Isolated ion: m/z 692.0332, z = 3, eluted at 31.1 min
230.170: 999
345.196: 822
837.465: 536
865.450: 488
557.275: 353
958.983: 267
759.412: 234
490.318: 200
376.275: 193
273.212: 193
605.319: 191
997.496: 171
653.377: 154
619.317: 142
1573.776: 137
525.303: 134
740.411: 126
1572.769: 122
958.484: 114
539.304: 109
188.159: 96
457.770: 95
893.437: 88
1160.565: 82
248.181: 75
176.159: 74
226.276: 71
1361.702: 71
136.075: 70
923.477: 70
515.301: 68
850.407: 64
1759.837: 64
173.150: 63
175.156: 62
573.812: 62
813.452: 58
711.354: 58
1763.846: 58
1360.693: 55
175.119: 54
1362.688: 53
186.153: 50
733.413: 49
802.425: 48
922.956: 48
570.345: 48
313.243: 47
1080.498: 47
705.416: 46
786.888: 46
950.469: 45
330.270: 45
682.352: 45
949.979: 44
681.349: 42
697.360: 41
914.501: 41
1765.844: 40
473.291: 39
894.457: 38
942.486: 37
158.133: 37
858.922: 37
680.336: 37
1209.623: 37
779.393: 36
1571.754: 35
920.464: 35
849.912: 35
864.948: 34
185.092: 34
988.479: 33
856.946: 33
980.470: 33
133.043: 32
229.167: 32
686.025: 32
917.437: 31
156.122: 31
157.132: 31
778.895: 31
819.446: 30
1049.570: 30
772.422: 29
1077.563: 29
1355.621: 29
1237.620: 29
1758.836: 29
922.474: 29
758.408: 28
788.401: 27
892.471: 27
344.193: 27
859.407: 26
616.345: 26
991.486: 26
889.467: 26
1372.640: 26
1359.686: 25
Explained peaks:
376.275 y1
490.318 y2
653.377 y3
740.411 y4
837.465 y5
997.496 y6
1160.565 y7
759.412 y8²⁺
865.450 y10²⁺
345.196 b1
557.275 b3
457.770 b4²⁺
539.304 b5²⁺
1237.620 b6
619.317 b6²⁺
711.354 b8²⁺
849.912 b10²⁺
473.291 y2-NH3
819.446 y5-H2O
980.470 y6-NH3
1209.623 a6
686.025 precursor-H2O³⁺
185.092 int PS
570.345 int PDK(tmt)
893.437 int PDK(tmt)YC(cam)
133.043 immonium C(cam)
136.075 immonium Y
230.170 cleaved tag
850.407 b10²⁺ M+1
Shortlist:
* (tmt)-DPDK(tmt)YC(cam)PSYNK(tmt)	0.99
PTMs: a TMT 6/10/11-plex tag on the N-terminus, a TMT 6/10/11-plex tag on K4, carbamidomethylation on C6 and a TMT 6/10/11-plex tag on K11; Theoretical neutral mass: 2073.0810 Da; Mass error: -1.5 ppm; Cleavages seen: 9 of 10; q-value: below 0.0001; Protein: Abasic site processing protein HMCES (HMCES, Q96FZ2); Location: 34-44; Stretches of unproven order: P2-D3

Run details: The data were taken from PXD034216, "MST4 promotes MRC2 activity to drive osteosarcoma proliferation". Material from Homo sapiens was analysed. The sample: strain: SaOS-2; material: osteosarcoma cells; tmt mix: MST4 overexpression and empty vector control, three replicates each. Peptides were produced with trypsin as the protease. Acquired on Orbitrap Fusion with HCD.